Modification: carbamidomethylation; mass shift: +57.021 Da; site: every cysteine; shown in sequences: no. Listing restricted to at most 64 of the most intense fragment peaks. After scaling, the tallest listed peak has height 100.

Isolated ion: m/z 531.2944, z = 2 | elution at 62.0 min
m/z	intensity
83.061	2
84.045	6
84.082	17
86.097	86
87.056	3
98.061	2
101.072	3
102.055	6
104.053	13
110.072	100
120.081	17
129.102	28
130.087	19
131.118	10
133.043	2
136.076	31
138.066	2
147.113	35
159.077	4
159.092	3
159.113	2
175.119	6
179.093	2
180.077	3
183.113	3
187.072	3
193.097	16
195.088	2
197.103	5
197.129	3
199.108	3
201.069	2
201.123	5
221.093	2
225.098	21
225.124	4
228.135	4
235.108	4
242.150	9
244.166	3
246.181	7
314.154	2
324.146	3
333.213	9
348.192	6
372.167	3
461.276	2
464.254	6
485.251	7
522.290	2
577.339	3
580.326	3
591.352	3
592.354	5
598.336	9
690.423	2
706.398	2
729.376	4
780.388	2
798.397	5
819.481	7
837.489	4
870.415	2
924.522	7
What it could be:
1. HSFLIMSVK (99%)
Formula: C49H80N12O12S
Precursor error: +0.3 ppm
Explained intensity: 72%
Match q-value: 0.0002
Observed mass: 1060.574 Da
Ion assignments: 84.082: imm. K-NH3; 86.097: imm. L/I; 104.053: imm. M; 110.072: imm. H; 120.081: imm. F; 129.102: y1-H2O+; 130.087: y1-NH3+; 147.113: y1+; 197.103: a2+; 225.098: b2+; 235.108: internal-SF; 246.181: y2+; 333.213: y3+; 348.192: internal-SFL; 372.167: b3+; 461.276: internal-SFLI; 464.254: y4+; 485.251: b4+; 522.290: p-H2O++; 577.339: y5+; 580.326: b5-H2O+; 598.336: b5+; 690.423: y6+; 729.376: b6+; 798.397: b7-H2O+; 819.481: y7-H2O+; 837.489: y7+; 924.522: y8+

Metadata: The protease here was trypsin. Data acquired on Q Exactive.